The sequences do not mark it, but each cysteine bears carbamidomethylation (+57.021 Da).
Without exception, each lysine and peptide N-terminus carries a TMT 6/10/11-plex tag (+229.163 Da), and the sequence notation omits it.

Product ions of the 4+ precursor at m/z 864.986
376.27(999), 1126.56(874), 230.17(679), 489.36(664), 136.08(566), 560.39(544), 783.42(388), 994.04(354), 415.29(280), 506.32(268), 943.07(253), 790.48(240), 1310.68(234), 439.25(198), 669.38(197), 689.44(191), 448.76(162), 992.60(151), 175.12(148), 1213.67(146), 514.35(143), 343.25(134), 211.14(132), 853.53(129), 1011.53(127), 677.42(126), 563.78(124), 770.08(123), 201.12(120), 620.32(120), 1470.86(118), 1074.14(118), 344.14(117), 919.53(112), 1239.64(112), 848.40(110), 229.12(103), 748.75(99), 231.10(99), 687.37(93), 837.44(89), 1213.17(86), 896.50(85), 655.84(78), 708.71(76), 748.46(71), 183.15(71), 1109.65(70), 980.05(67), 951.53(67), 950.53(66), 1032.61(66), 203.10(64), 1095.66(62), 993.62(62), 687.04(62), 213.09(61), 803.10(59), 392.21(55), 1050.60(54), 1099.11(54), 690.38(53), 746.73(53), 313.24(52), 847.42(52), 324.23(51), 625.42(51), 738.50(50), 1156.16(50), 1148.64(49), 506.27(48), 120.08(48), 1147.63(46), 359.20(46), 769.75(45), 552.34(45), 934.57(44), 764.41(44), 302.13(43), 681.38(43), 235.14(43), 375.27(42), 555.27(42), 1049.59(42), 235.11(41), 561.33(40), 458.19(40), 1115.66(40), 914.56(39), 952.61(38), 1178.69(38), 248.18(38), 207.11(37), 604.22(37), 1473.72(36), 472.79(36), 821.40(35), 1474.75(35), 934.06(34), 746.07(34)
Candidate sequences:
* LYYNLDDIAYVGKPLIDIETEALK (confidence 99%)
Chemical formula: C153[13C]12H261N30[15N]3O46
Share of listed intensity explained: 76%
Taxon: Mus musculus
Neutral mass: 3455.915 Da
Order taken from the database: P14-L15
Fragment ions:
- y1+, 376.27
- y2+, 489.36
- y3+, 560.39
- y4+, 689.44
- y5+, 790.48
- y6+, 919.53
- y7+, 1032.61
- y8+, 1147.63
- y11+, 1470.86
- y12++, 914.56
- y13++, 943.07
- y14++, 992.60
- y15++, 1074.14
- y16++, 1109.65
- b1+, 343.25
- b2+, 506.32
- b3+, 669.38
- b4+, 783.42
- b5+, 896.50
- b6+, 1011.53
- b7+, 1126.56
- b8+, 1239.64
- b9+, 1310.68
- b13++, 994.04
- b15++, 1099.11
- b17++, 1213.17
- y13-H2O++, 934.06
- y13-NH3++, 934.57
- int. PL-CO, 183.15
- int. LD-CO, 201.12
- int. ET-CO, 203.10
- int. AY-CO, 207.11
- int. PL, 211.14
- int. ET-H2O, 213.09
- int. LD, 229.12
- int. ET, 231.10
- int. AY, 235.11
- int. TEA, 302.13
- int. PLI, 324.23
- int. LDD, 344.14
- int. GK, 415.29
- int. PLID, 439.25
- int. NLDD, 458.19
- int. VGK, 514.35
- int. PLIDI, 552.34
- int. GKPL, 625.42
- int. YVGK, 677.42
- int. PLIDIE, 681.38
- immonium Y, 136.08
- tag ion, 230.17
- y8+ isotope, 1148.64
- b17++ isotope, 1213.67

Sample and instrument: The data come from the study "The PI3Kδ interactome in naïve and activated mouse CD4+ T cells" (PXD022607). Organism: Mus musculus. Sample conditions: material: CD4+ T cell blasts; extract: streptavidin affinity purification; mixed: p110δ-AviTag vs control pull-down, unstimulated vs TCR-stimulated. The protease used was trypsin. Data were collected with HCD fragmentation on Q Exactive Plus.